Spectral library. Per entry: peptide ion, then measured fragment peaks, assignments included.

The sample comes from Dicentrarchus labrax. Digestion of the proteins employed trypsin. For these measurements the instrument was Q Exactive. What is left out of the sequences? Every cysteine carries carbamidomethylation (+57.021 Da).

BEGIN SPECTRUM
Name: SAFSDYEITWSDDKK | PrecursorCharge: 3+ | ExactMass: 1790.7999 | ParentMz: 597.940
m/z|Relative intensity|Annotation
129.066|7|
129.102|29|y1-H2O
130.086|7|y1-NH3
131.082|100|a2
136.076|41|Imm-Y
142.123|5|
147.113|11|y1
159.076|35|b2
159.091|15|Imm-W
162.091|6|
187.144|10|internal IT-CO
191.118|10|internal AF-CO
197.128|13|internal IT-H2O
201.105|6|
203.066|5|internal SD
204.134|5|
207.113|13|internal FS-CO
215.139|10|internal IT
219.113|5|internal AF
226.118|5|
229.100|5|
235.108|10|internal FS
240.098|7|
244.129|7|y4-H2O²⁺
246.127|32|
251.102|14|internal DY-CO
260.139|5|
265.118|7|internal YE-CO
268.165|7|
275.208|23|y2
279.097|9|internal DY
288.134|7|b3-H2O
293.113|21|internal YE
319.161|8|
332.124|10|internal FSD-H2O
350.134|15|internal FSD
366.129|11|internal SDY
390.212|5|
390.234|13|y3
408.140|10|internal DYE
485.204|6|
495.172|16|internal SDYE
505.265|6|y4
518.307|12|
562.260|6|
592.293|32|y5
605.221|5|
626.397|5|
642.240|7|
648.338|5|
677.289|9|
692.372|14|
743.837|8|y12²⁺
761.422|6|
778.372|32|y6
879.420|56|y7
908.489|6|
920.465|25|
937.441|5|
979.527|10|
992.503|33|y8
1121.546|16|y9
1284.608|7|y10
1399.636|6|y11
END SPECTRUM
Posterior probability: 99%

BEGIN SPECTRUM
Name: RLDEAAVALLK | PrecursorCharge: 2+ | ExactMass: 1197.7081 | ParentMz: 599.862
m/z|Relative intensity|Annotation
84.045|10|Imm-E-H2O
84.081|18|Imm-K-NH3
86.097|100|Imm-L/I
87.056|5|
101.071|5|
102.055|7|Imm-E
104.053|11|
110.072|14|
120.081|22|
129.066|4|
129.102|30|y1-H2O
130.065|4|
130.086|17|y1-NH3
133.043|4|
136.076|10|
141.102|20|
147.113|31|y1
157.134|5|
159.092|7|
159.113|11|
169.133|15|
175.119|8|
183.149|5|
185.165|4|
187.086|7|
201.123|7|
203.118|5|
212.103|13|
217.137|12|
237.123|6|
242.186|4|y2-H2O
244.165|5|
260.197|17|y2
267.116|8|
272.175|10|
289.161|18|
295.111|5|
300.171|18|
325.187|4|
327.129|5|
378.205|6|b7²⁺
385.219|5|b3
400.230|4|
404.188|5|
425.202|4|
528.325|12|
656.337|12|b6
658.413|6|
688.397|4|
755.404|14|b7
759.433|5|
774.450|4|
798.321|9|
799.321|10|
826.441|26|b8
830.469|5|
897.387|8|
898.390|9|
911.530|7|a9
939.523|18|b9
943.550|4|
1017.471|6|
1052.604|5|b10
1116.536|5|
END SPECTRUM
Posterior probability: 99%